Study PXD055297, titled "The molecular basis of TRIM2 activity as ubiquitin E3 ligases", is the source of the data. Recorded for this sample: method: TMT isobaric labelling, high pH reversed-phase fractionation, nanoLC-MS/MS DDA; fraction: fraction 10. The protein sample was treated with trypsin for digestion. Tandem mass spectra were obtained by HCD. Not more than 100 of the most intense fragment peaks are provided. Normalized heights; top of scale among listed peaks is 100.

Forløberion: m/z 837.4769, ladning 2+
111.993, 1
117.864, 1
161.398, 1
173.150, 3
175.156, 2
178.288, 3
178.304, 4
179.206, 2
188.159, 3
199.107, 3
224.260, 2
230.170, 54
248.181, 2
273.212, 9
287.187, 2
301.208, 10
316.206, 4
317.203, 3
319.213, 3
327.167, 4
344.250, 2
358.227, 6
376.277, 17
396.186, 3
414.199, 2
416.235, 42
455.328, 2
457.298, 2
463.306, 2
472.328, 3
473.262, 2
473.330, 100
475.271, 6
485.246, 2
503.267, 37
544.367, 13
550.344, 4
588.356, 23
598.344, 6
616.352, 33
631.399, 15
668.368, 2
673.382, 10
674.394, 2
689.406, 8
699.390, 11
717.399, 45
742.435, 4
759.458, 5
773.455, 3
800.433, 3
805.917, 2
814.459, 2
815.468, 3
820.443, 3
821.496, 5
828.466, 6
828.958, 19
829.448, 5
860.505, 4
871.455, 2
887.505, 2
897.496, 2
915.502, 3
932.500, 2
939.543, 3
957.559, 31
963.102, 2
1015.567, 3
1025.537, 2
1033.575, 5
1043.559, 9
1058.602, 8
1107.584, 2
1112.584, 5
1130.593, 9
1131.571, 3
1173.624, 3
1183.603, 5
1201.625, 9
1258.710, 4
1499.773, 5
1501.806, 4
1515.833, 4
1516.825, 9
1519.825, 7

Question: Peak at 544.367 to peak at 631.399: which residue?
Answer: Delta = 87.032; match: serine (S) (residue mass 87.032).

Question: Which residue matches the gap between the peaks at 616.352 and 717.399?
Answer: Gap of 101.047 observed, consistent with residue mass 101.048 for threonine (T).

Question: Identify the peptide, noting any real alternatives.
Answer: [+229.1629]-ADSITPTQSAPK[+229.1629]
ID confidence: secure, 99%

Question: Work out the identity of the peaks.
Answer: int TP (199.107), intact tag (230.170), a(1) (273.212), b(1) (301.208), int PTQ (327.167), y(1) (376.277), int PTQS (414.199), b(2) (416.235), y(2) (473.330), a(3) (475.271), b(3) (503.267), y(3) (544.367), a(4) (588.356), b(4)-H2O (598.344), b(4) (616.352), y(4) (631.399), a(5) (689.406), b(5)-H2O (699.390), b(5) (717.399), y(5)-NH3 (742.435), y(5) (759.458), b(6) (814.459), prec-NH3²⁺ (828.958), y(6) (860.505), a(7) (887.505), b(7)-H2O (897.496), b(7) (915.502), y(7)-H2O (939.543), y(7) (957.559), a(8) (1015.567), b(8) (1043.559), y(8) (1058.602), b(9)-H2O (1112.584), b(9) (1130.593), b(10) (1201.625)

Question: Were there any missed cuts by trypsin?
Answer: None were missed.

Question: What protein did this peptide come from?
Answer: Msx2-interacting protein (Spen, Q62504, Mus musculus), residues 2833 to 2844.

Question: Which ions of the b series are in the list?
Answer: b1, b2, b3, b4, b5, b6, b7, b8, b9 and b10.